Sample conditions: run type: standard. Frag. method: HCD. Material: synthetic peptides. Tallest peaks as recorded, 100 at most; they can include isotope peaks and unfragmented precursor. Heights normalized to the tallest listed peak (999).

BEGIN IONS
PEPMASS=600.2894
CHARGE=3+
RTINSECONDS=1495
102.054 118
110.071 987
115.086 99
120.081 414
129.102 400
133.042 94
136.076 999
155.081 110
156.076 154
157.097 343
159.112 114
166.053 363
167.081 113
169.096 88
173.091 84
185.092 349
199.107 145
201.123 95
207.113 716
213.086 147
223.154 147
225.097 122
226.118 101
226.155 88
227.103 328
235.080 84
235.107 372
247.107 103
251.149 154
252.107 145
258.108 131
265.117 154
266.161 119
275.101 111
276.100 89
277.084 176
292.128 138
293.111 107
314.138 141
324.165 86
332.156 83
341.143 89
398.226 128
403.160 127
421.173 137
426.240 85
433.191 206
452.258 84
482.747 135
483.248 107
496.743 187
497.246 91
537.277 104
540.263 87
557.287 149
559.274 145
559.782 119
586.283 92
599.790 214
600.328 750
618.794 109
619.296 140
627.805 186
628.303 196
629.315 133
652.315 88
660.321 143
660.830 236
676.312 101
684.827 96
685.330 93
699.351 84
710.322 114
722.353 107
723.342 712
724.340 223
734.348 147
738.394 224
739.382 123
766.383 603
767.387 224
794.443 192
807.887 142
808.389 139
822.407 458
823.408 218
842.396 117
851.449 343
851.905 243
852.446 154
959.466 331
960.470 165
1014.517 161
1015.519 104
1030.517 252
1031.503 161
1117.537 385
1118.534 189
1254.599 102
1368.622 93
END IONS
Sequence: PSFVNHSAHVGERNFT - fairly high
Modifications: none
Molecular formula: C79H115N25O24
Calculated mass: 1797.8547 Da
Share of listed intensity explained: 37%
Order taken from the database: P1-S2, G11-E12, R13-T16
What each peak is: 102.054 y1-H2O, 110.071 immonium H, 120.081 immonium F, 157.097 a2, 167.081 b2-H2O, 185.092 b2, 332.156 b3, 433.191 int. HSAH, 537.277 y4, 559.274 y10^2+, 618.794 y11-H2O^2+, 619.296 y11-NH3^2+, 627.805 y11^2+, 628.303 y11^2+ M+1, 676.312 y12-NH3^2+, 684.827 y12^2+, 685.330 y12^2+ M+1, 723.342 y6, 724.340 y6 M+1, 734.348 y13^2+, 807.887 y14^2+, 808.389 y14^2+ M+1, 822.407 y7, 823.408 y7 M+1, 842.396 y15-H2O^2+, 959.466 y8, 960.470 y8 M+1, 1030.517 y9, 1117.537 y10, 1118.534 y10 M+1, 1254.599 y11, 1368.622 y12